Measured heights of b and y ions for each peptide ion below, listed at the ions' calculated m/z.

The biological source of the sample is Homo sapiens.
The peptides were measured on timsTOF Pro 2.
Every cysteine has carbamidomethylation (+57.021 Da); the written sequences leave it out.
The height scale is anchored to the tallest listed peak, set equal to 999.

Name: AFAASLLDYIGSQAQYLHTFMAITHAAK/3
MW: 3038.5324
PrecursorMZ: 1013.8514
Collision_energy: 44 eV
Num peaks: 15
290.150 728 b3
361.187 871 b4
561.303 342 b6
752.392 328 y13(2+)
987.996 657 y18(2+)
989.524 143 y9
1044.538 928 y19(2+)
1090.571 785 y10
1126.070 428 y20(2+)
1183.583 328 y21(2+)
1209.615 185 b12
1240.126 928 y22(2+)
1296.668 999 y23(2+)
1340.184 157 y24(2+)
1340.714 614 y12

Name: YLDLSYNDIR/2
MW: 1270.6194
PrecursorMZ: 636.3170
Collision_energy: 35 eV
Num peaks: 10
277.155 434 b2
288.203 735 y2
392.182 584 b3
505.266 236 b4
517.273 311 y4
680.336 641 y5
767.368 971 y6
880.452 264 y7
995.479 999 y8
1108.563 273 y9

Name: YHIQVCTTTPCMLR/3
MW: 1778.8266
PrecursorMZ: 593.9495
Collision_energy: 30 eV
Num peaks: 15
288.203 176 y2
301.130 426 b2
321.174 46 b5(2+)
338.667 51 y5(2+)
414.214 116 b3
419.243 208 y3
542.272 116 b4
579.274 194 y4
641.341 375 b5
676.327 999 y5
777.375 222 y6
801.371 157 b6
803.365 51 b13(2+)
878.422 60 y7
979.470 46 y8

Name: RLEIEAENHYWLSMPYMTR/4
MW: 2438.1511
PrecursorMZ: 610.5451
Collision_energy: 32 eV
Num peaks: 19
276.167 407 y2
334.165 400 y5(2+)
407.207 384 y3
512.319 85 b4
546.775 415 b9(2+)
570.270 538 y4
628.307 999 b10(2+)
641.362 85 b5
667.323 730 y5
712.399 85 b6
721.347 484 b11(2+)
777.889 330 b12(2+)
798.364 77 y6
841.441 85 b7
955.484 353 b8
964.427 599 y15(2+)
1092.543 546 b9
1184.559 92 y9
1347.622 85 y10

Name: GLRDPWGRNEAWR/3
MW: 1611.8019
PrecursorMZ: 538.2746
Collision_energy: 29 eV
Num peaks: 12
327.214 210 b3
432.235 100 y3
442.241 679 b4
469.751 170 b8(2+)
539.294 460 b5
561.278 220 y4
586.291 999 y9(2+)
591.294 240 b10(2+)
626.813 749 b11(2+)
643.805 649 y10(2+)
675.321 100 y5
782.394 290 b7

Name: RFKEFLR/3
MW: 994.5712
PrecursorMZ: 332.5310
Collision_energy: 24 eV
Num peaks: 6
288.203 369 y2
304.177 815 b2
432.272 569 b3
435.271 999 y3
564.314 784 y4
692.409 369 y5

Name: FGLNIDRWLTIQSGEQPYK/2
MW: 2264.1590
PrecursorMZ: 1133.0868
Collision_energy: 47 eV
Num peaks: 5
407.229 228 y3
660.335 175 b6
808.384 701 y7
816.436 175 b7
1115.600 999 b9

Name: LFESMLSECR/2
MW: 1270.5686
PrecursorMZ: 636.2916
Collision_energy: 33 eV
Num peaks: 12
261.160 555 b2
335.150 139 y2
390.202 500 b3
464.192 400 y3
477.234 172 b4
551.224 710 y4
608.275 311 b5
664.308 539 y5
795.349 244 y6
882.381 999 y7
1011.423 621 y8
1158.492 272 y9